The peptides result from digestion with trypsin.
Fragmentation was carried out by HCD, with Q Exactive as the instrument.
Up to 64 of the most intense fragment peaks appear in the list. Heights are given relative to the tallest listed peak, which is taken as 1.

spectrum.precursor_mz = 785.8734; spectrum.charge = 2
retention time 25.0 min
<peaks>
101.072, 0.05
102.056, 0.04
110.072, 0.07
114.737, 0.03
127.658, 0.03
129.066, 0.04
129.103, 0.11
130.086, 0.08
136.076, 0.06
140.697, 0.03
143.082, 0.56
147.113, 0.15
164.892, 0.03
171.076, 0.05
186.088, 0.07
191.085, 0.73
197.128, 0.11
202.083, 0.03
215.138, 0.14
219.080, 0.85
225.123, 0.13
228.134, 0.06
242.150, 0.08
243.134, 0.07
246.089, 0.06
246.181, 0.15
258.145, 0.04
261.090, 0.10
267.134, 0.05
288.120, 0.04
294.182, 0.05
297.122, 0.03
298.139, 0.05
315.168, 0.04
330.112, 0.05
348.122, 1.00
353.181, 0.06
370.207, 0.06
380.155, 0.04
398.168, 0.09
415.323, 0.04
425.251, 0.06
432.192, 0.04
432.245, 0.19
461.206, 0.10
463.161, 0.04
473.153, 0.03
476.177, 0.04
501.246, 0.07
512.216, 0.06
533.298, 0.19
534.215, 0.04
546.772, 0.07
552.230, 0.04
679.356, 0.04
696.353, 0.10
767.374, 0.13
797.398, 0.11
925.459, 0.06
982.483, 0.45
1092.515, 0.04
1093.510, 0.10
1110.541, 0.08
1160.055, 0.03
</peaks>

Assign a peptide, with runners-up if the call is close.
SMEIQGQTYTGEVK (prob. 99%)

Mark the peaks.
immonium Q (101.07); immonium E (102.06); y1-H2O+ (129.10); y1-NH3+ (130.09); immonium Y (136.08); y1+ (147.11); internal-QG (186.09); a2+ (191.09); internal-EI-CO (215.14); b2+ (219.08); internal-EI-H2O (225.12); internal-IQ (242.15); internal-EI (243.13); y2+ (246.18); internal-ME (261.09); internal-TGE (288.12); b3-H2O+ (330.11); b3+ (348.12); y4+ (432.25); b4+ (461.21); y5+ (533.30); y10-H2O++ (546.77); y6+ (696.35); y7+ (797.40); y8+ (925.46); y9+ (982.48); y10-NH3+ (1093.51); y10+ (1110.54)

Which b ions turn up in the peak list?
b2, b3 and b4.

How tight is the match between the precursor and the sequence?
We calculate m/z 785.8745, so the error is -1.4 ppm.

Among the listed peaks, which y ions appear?
y1, y2, y4, y5, y6, y7, y8, y9 and y10.